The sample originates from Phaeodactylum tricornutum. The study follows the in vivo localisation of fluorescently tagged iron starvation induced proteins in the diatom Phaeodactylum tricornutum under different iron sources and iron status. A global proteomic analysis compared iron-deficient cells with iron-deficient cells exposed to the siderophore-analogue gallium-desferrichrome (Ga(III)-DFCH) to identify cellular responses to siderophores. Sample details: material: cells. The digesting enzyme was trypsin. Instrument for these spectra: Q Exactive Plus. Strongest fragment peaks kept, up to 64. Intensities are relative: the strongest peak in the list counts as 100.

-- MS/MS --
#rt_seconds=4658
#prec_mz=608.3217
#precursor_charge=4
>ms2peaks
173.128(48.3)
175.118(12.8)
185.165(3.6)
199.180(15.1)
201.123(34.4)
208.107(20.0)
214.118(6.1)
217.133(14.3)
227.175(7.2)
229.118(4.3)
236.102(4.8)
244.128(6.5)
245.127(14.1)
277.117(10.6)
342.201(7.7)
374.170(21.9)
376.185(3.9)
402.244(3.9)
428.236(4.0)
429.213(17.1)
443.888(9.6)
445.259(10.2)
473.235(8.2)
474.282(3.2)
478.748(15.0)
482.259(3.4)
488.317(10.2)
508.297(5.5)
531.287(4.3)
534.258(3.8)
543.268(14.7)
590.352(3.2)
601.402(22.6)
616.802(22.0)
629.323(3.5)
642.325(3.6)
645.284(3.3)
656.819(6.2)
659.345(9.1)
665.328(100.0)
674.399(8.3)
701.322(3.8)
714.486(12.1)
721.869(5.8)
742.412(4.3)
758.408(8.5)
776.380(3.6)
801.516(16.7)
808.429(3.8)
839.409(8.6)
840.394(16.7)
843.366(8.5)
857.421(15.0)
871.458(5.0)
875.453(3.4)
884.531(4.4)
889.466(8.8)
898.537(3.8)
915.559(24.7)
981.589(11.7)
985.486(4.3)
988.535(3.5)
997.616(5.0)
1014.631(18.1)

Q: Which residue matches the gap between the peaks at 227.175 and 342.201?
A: Gap of 115.026 observed, consistent with residue mass 115.027 for aspartate (D).

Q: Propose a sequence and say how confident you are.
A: LIDLGTFEVIPFEVPAEDRNR (firm)

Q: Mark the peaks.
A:
y1 175.118
a2 199.180
PF-CO internal 217.133
b2 227.175
ID internal 229.118
PF internal 245.127
FE internal 277.117
b3 342.201
PFE internal 374.170
FEV internal 376.185
y3-NH3 428.236
y7++ 429.213
y11+++ 443.888
y3 445.259
PFEV internal 473.235
y8++ 478.748
y9-H2O++ 534.258
y9++ 543.268
y10++ 616.802
y11-NH3++ 656.819
y11++ 665.328
y12++ 721.869
b7-H2O 742.412
y7-H2O 839.409
y7-NH3 840.394
y7 857.421
b8-H2O 871.458
b8 889.466
b9 988.535
Another precursor seems to contribute: SIVNSIISLIR (2+), giving b2 201.123, y4 488.317, y5 601.402, y6 714.486, y7 801.516, y8 915.559, y9 1014.631